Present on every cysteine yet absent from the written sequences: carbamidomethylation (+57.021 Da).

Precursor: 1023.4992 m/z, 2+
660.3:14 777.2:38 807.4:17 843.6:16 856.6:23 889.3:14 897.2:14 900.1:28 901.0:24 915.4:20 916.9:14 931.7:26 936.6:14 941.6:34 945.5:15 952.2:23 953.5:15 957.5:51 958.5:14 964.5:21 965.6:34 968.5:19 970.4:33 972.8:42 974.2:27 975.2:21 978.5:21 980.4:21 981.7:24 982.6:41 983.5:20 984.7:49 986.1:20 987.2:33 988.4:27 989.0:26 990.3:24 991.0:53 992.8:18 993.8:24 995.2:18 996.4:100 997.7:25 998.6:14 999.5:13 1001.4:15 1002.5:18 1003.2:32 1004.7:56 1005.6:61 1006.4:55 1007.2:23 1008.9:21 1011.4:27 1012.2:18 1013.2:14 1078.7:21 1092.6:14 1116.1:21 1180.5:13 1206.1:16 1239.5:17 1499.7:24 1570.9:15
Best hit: ALYGGTGNYASALFLAAANSN
Conf.: tentative
Annotated peaks:
660.3 14 y7
777.2 38 n/a
807.4 17 y8
843.6 16 n/a
856.6 23 n/a
889.3 14 n/a
897.2 14 n/a
900.1 28 n/a
901.0 24 n/a
915.4 20 n/a
916.9 14 n/a
931.7 26 n/a
936.6 14 n/a
941.6 34 n/a
945.5 15 n/a
952.2 23 n/a
953.5 15 n/a
957.5 51 n/a
958.5 14 n/a
964.5 21 n/a
965.6 34 n/a
968.5 19 b10
970.4 33 n/a
972.8 42 n/a
974.2 27 n/a
975.2 21 n/a
978.5 21 n/a
980.4 21 n/a
981.7 24 n/a
982.6 41 n/a
983.5 20 n/a
984.7 49 n/a
986.1 20 n/a
987.2 33 n/a
988.4 27 n/a
989.0 26 n/a
990.3 24 n/a
991.0 53 n/a
992.8 18 n/a
993.8 24 n/a
995.2 18 n/a
996.4 100 n/a
997.7 25 n/a
998.6 14 n/a
999.5 13 n/a
1001.4 15 n/a
1002.5 18 n/a
1003.2 32 n/a
1004.7 56 n/a
1005.6 61 n/a
1006.4 55 n/a
1007.2 23 n/a
1008.9 21 n/a
1011.4 27 n/a
1012.2 18 n/a
1013.2 14 n/a
1078.7 21 y11
1092.6 14 n/a
1116.1 21 n/a
1180.5 13 n/a
1206.1 16 n/a
1239.5 17 b13
1499.7 24 b15
1570.9 15 b16

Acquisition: Digestion of the proteins employed trypsin. Fragmentation was carried out by CID. Low-resolution MS/MS; allow 0.5 m/z on fragment masses.